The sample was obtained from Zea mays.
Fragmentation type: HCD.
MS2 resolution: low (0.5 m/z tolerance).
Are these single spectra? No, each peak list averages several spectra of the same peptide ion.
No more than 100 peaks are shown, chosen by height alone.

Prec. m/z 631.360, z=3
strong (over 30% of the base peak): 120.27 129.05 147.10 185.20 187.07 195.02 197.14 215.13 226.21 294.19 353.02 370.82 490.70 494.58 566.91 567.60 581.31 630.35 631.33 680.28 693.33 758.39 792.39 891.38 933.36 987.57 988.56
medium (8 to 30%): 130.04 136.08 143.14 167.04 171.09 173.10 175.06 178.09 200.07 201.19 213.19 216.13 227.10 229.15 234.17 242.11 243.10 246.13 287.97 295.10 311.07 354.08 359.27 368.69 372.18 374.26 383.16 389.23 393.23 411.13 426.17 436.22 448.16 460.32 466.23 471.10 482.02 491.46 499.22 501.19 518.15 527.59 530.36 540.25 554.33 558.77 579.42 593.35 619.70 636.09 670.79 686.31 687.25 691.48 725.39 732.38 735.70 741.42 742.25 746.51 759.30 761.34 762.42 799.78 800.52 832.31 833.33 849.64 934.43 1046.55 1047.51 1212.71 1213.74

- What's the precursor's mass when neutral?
  From (m/z − 1.00728) × 3 we get 1891.058 Da.

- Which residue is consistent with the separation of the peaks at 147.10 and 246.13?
  Between the peaks lies a gap of 99.03, matching valine (V), for which the residue mass is 99.07.

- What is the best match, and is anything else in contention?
  GHVTADVPKPGTPIYIVK [secure, 99%]

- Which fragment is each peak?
  y1	147.10
y2	246.13
y3	359.27
y6	732.38
y9	987.57
y9++	494.58
y11	1212.71
y16++	849.64
y16+++	566.91
b2	195.02
b3	294.19
b5	466.23
b7	680.28
b8++	389.23
b11++	530.36
y1-H2O	129.05
y2-NH3	229.15
b15-H2O++	758.39
a2	167.04
Imm-Y	136.08
y9 isotope	988.56
y11 isotope	1213.74

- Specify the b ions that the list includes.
  b2, b3, b5, b7, b8 and b11.

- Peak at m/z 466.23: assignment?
  The peak at m/z 466.23 is the ion b5, which here means the first 5 residues (GHVTA), charge 1+.